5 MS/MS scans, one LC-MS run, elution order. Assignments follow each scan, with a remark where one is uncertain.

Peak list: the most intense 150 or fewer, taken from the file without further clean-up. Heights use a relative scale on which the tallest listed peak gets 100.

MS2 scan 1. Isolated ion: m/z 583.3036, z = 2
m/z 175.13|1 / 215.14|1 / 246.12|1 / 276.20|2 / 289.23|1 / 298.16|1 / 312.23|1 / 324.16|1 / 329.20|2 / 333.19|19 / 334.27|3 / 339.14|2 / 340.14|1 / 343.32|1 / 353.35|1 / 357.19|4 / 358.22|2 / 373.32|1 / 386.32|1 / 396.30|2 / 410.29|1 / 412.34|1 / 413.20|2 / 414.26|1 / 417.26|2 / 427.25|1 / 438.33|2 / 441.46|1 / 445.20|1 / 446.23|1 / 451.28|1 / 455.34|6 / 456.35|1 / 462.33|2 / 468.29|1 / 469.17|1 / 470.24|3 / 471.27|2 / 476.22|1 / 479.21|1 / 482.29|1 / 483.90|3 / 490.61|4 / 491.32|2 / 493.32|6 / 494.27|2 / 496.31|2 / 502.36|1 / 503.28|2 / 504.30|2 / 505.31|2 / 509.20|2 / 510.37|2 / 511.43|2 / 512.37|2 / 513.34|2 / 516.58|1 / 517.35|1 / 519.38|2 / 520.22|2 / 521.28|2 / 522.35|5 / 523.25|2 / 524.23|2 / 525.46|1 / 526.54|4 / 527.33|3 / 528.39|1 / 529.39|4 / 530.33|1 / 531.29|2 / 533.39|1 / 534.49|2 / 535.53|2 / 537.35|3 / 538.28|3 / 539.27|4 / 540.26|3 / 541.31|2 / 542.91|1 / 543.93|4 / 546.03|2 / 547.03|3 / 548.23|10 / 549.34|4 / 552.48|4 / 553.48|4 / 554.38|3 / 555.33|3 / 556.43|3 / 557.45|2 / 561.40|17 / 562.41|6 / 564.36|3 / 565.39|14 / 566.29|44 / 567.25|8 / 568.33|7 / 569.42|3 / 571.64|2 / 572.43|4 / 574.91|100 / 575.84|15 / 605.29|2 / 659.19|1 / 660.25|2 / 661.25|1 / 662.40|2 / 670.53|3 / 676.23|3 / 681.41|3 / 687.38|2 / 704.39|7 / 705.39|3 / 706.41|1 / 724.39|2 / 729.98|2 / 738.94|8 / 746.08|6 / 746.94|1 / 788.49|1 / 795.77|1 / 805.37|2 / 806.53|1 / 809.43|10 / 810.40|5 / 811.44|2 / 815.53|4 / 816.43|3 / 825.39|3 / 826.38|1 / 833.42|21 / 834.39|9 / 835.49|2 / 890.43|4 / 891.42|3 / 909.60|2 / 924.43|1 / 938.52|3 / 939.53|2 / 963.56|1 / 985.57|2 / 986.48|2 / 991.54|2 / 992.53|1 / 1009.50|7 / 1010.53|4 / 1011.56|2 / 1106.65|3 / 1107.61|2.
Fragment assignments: -
Proposed sequence: unknown

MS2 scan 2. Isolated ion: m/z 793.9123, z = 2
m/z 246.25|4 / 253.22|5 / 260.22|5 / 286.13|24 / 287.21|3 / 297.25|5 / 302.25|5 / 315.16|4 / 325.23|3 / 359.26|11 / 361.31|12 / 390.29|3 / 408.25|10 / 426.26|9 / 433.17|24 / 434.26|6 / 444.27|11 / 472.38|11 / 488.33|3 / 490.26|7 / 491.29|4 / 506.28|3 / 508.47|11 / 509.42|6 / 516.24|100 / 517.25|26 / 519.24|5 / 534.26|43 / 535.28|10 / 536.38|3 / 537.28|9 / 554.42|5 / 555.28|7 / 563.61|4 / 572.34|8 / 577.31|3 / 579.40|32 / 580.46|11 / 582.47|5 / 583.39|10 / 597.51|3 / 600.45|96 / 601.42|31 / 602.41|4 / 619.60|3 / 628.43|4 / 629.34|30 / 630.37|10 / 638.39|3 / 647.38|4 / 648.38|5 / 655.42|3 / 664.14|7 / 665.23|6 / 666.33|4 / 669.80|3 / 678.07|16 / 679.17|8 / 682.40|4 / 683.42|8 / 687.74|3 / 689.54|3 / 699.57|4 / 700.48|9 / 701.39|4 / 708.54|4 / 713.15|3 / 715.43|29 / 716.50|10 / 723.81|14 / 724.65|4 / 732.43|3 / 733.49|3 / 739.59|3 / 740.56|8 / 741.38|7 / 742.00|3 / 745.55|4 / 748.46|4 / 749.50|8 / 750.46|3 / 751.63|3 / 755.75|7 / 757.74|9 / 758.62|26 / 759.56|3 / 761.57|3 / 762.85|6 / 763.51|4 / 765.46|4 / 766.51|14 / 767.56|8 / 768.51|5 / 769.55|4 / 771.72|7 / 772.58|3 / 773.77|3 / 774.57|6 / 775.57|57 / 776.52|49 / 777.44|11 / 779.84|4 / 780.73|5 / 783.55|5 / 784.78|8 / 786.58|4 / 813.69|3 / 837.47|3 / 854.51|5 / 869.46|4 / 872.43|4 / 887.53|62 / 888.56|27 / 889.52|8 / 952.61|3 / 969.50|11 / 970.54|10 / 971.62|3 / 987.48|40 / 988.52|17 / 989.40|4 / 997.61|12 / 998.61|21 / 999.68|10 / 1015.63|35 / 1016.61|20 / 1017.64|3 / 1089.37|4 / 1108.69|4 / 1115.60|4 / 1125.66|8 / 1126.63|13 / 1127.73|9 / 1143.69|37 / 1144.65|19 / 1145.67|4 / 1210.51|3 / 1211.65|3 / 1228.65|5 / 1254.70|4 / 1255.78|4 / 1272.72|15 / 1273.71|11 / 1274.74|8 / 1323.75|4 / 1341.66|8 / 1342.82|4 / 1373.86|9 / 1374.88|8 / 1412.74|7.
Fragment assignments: 246.25 [y2 +AR]; 359.26 [y3 +L]; 472.38 [y4 +L]; 600.45 [y5 +Q]; 715.43 [y6 +D]; 786.58 [y7 +A]; 887.53 [y8 +T]; 1015.63 [y9 +Q]; 508.47 [y9 2+]; 1143.69 [y10 +Q]; 1272.72 [y11 +E]; 1373.86 [y12 +T]; 315.16 [b3 +[+27.9949]-GKT]; 444.27 [b4 +E]; 572.34 [b5 +Q]; 700.48 [b6 +Q]; 872.43 [b8 +TA]; 987.48 [b9 +D]; 1115.60 [b10 +Q]; 1228.65 [b11 +L]; 1341.66 [b12 +L]; 1412.74 [b13 +A]; 582.47 [y5-H2O]; 583.39 [y5-NH3]; 997.61 [y9-H2O]; 998.61 [y9-NH3]; 1125.66 [y10-H2O]; 1126.63 [y10-NH3]; 1254.70 [y11-H2O]; 297.25 [b3-H2O]; 426.26 [b4-H2O]; 555.28 [b5-NH3]; 682.40 [b6-H2O]; 683.42 [b6-NH3]; 854.51 [b8-H2O]; 969.50 [b9-H2O]; 1211.65 [b11-NH3]; 1323.75 [b12-H2O]; 601.42 [y5 M+1]; 701.39 [b6 M+1]; 716.50 [y6 M+1]; 888.56 [y8 M+1]; 988.52 [b9 M+1]; 999.68 [y9-NH3 M+1]; 1016.61 [y9 M+1]; 1127.73 [y10-NH3 M+1]; 1144.65 [y10 M+1]; 1255.78 [y11-H2O M+1]; 1273.71 [y11 M+1]; 1342.82 [b12 M+1]; 1374.88 [y12 M+1]
Proposed sequence: [+27.9949]-GKTEQQTADQLLAR
Chance of being right: 0.85
Could also be: anything else (0.15)

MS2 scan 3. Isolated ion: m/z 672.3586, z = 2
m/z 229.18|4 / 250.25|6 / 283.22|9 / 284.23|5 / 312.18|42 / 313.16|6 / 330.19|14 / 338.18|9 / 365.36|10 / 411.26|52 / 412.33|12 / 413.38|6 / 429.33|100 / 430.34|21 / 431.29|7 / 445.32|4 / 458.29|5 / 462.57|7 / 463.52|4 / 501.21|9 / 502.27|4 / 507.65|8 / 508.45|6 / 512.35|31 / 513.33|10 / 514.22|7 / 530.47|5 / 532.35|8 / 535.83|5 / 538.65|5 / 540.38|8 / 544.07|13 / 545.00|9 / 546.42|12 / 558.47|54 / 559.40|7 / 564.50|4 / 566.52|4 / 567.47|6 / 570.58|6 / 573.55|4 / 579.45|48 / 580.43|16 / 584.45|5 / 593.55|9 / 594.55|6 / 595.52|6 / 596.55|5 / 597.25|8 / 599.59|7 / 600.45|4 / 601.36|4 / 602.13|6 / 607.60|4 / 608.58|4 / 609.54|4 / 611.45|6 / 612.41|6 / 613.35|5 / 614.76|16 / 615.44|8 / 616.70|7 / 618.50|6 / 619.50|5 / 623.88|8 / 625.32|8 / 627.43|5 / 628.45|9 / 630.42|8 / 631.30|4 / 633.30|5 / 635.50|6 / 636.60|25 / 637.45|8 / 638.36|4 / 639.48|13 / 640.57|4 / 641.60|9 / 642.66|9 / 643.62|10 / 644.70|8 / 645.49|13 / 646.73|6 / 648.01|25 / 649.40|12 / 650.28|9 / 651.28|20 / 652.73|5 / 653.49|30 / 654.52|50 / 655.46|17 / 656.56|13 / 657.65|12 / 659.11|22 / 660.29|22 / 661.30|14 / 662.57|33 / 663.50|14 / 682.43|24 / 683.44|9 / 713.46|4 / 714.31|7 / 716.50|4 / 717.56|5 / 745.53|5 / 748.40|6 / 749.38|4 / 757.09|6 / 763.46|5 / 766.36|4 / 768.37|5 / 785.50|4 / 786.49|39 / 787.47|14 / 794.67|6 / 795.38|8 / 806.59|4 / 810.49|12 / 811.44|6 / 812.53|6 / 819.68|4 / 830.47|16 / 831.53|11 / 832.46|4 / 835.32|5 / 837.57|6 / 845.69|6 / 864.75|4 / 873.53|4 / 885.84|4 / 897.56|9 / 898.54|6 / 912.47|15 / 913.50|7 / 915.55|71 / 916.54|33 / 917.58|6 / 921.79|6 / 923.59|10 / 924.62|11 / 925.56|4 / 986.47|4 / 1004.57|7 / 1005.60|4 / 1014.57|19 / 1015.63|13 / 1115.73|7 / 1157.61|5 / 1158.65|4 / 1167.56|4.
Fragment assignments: 786.49 [y7]; 915.55 [y8 +E]; 1014.57 [y9 +V]; 1115.73 [y10 +T]; 229.18 [b2 +[+27.9949]-TV]; 330.19 [b3 +T]; 312.18 [b3-H2O]; 411.26 [b4-H2O or y4-H2O]; 429.33 [y4 or b4]; 540.38 [b5-H2O or y5-H2O]; 558.47 [y5 or y10 2+]; 897.56 [y8-H2O or b8-H2O]; 787.47 [y7 M+1]; 916.54 [y8 M+1]; 1015.63 [y9 M+1]
Proposed sequence: [+27.9949]-TVTVEDLEPGKK
Chance of being right: 0.90

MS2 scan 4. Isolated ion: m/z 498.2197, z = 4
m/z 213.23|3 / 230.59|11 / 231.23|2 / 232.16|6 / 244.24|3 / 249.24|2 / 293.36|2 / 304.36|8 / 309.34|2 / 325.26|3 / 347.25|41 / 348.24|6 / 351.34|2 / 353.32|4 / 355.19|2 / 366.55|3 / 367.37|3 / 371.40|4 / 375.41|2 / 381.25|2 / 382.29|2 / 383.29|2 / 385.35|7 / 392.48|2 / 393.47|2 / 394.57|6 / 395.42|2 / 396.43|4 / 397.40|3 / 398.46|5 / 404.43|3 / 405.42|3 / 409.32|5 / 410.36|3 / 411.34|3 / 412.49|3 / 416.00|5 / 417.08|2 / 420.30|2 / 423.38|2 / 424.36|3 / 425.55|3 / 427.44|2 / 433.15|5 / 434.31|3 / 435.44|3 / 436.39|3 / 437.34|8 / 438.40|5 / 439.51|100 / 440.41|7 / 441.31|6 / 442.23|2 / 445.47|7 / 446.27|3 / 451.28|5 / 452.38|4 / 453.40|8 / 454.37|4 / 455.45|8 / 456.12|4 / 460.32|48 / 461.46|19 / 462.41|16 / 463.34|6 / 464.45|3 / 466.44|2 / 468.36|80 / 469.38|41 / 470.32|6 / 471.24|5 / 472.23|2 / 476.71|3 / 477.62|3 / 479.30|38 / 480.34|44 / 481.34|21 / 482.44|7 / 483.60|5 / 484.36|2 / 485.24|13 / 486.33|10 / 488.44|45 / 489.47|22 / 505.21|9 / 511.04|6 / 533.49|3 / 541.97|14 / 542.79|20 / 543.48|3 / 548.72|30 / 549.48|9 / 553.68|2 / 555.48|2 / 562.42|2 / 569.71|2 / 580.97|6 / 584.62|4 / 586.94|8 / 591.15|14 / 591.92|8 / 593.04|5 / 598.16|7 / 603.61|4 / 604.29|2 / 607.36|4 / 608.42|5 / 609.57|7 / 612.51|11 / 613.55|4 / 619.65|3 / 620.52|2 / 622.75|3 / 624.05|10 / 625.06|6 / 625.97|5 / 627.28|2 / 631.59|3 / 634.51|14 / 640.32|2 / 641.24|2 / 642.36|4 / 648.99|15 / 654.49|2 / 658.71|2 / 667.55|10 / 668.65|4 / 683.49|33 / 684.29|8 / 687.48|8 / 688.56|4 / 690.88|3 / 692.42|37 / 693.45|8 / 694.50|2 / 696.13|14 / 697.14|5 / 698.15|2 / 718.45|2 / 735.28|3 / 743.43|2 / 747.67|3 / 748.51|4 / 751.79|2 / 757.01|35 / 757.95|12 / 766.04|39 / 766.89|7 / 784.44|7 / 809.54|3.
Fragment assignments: 232.16 [y2 +GR]; 347.25 [y3 +D]; 460.32 [y4 +L]; 230.59 [y4 2+]; 607.36 [y5 +F]; 468.36 [b8 2+]; 541.97 [b9 2+ +F]; 591.15 [b10 2+ +V]; 648.99 [b11 2+ +D]; 692.42 [b12 2+ +S]; 766.04 [b13 2+ +F]; 548.72 [b14 3+ +L]; 683.49 [b12-H2O 2+]; 757.01 [b13-H2O 2+]; 461.46 [y4 M+1]
Proposed sequence: GHGEDHC[+71.0371]QFVDSFLDGR
Chance of being right: 0.65
Could also be: anything else (0.35)

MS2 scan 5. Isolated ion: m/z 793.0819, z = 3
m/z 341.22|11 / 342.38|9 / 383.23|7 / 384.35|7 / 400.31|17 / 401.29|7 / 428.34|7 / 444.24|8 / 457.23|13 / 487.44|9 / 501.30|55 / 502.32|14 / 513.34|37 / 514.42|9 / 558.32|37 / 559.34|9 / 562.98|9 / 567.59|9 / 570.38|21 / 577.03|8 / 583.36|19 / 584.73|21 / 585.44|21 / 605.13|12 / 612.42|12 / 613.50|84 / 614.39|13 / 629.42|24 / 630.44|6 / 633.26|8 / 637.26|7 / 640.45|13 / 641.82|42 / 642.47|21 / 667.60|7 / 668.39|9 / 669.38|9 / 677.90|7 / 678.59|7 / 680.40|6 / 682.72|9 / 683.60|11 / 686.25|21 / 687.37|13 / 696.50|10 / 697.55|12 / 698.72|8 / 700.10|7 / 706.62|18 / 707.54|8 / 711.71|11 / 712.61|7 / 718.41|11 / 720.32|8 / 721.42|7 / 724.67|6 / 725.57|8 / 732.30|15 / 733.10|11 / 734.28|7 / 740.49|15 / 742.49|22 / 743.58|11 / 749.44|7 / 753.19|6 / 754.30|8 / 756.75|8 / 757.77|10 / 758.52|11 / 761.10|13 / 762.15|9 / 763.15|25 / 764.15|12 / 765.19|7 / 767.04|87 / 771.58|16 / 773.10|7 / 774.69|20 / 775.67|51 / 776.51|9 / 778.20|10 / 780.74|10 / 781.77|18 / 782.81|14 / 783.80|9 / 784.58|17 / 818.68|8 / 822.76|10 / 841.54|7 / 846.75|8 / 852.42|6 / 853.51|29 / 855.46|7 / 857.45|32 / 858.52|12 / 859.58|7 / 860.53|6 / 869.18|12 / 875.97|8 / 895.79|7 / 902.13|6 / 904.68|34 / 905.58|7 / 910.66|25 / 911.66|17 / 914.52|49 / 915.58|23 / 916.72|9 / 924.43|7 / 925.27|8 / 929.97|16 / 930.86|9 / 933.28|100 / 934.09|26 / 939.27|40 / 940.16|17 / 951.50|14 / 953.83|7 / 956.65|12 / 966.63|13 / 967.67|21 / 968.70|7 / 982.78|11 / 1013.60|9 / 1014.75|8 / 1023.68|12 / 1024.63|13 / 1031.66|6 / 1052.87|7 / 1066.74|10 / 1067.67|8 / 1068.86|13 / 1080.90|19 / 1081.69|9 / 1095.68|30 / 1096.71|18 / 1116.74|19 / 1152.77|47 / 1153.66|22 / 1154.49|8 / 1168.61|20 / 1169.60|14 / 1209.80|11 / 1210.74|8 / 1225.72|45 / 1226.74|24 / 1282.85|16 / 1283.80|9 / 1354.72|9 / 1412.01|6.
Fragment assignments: 501.30 [y4]; 558.32 [y5 +G]; 914.52 [y8 +DLQ]; 1013.60 [y9 +V]; 1225.72 [y11 +PD]; 613.50 [y11 2+]; 641.82 [y12 2+ +G]; 706.62 [y13 2+ +E]; 763.15 [y14 2+ +L]; 933.28 [y18 2+]; 982.78 [y19 2+ +V]; 513.34 [b5]; 853.51 [b9]; 966.63 [b10 +L]; 1095.68 [b11 +E]; 1152.77 [b12 +G]; 577.03 [b12 2+]; 910.66 [b18 2+]; 939.27 [b19 2+ +G]; 668.39 [y6-H2O]; 680.40 [b7-NH3]; 502.32 [y4 M+1]; 514.42 [b5 M+1]; 559.34 [y5 M+1]; 915.58 [y8 M+1]; 1096.71 [b11 M+1]; 1153.66 [b12 M+1]; 1226.74 [y11 M+1]
Proposed sequence: IKGDVPSVGLEGPDVDLQGPE[+57.0215]AK
Chance of being right: 0.65
Could also be: IKGDVPSVGLEGPDVD[+57.0215]LQGPEAK (0.05); anything else (0.30)
The doubt is over which residue is modified.

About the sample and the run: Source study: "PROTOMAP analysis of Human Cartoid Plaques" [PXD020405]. Organism(s): Homo sapiens. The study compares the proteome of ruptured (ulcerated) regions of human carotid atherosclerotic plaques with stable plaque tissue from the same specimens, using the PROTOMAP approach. Conditions of this sample: material: carotid atherosclerotic plaque tissue; clinical group: carotid atherosclerosis; method: SDS-PAGE in-gel tryptic digest, label-free LC-MS/MS; fraction: gel band 1. Proteins were proteolysed with trypsin. The peptide ions were fragmented by CID. Expect fragment mass errors of up to 0.5 m/z.